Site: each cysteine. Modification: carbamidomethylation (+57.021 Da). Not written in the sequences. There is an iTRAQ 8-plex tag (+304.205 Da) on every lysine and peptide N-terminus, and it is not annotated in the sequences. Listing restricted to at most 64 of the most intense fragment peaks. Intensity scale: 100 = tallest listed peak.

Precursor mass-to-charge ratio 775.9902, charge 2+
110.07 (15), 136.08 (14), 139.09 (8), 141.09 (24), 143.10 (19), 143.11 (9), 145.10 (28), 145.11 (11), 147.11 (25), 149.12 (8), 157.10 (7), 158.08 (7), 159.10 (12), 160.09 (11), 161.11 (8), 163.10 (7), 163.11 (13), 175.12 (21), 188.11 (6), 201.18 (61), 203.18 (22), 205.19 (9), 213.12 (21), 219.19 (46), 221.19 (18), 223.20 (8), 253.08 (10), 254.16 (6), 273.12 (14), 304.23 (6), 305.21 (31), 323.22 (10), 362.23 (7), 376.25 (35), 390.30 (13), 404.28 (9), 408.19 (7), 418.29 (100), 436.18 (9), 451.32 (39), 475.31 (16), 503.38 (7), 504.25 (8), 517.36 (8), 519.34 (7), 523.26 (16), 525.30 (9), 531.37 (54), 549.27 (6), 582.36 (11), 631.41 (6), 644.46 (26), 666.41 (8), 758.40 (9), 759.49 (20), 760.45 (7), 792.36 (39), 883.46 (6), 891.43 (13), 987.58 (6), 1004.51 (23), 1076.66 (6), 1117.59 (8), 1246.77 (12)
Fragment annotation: y1 +K 451.32, y7 1076.66, b1 +A 376.25, b2 +V 475.31, b4 +GV 631.41, b5 +E 760.45, b7 +LN 987.58
Assignment: AVGVELNLK (very likely, 90%)
Calculated monoisotopic mass: 1549.9653 Da
Mass error: +0.4 ppm
Backbone bonds with an ion: 6 of 8
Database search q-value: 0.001
Protein: Glutathione S-transferase (C7M84_001747, A0A3R7QVA7)
Location: 62-70
Protein's organism: Penaeus vannamei
Neutral mass: 1549.966 Da
Order not fixed by the main ion series: G3-V4, L6-N7

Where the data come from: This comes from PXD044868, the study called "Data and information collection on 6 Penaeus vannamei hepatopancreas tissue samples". Organism of origin: Penaeus vannamei. The sample: material: hepatopancreas; treatment: white spot syndrome virus infection; time: 12 h post infection. The sample was digested using trypsin. The spectra were recorded on Q Exactive HF.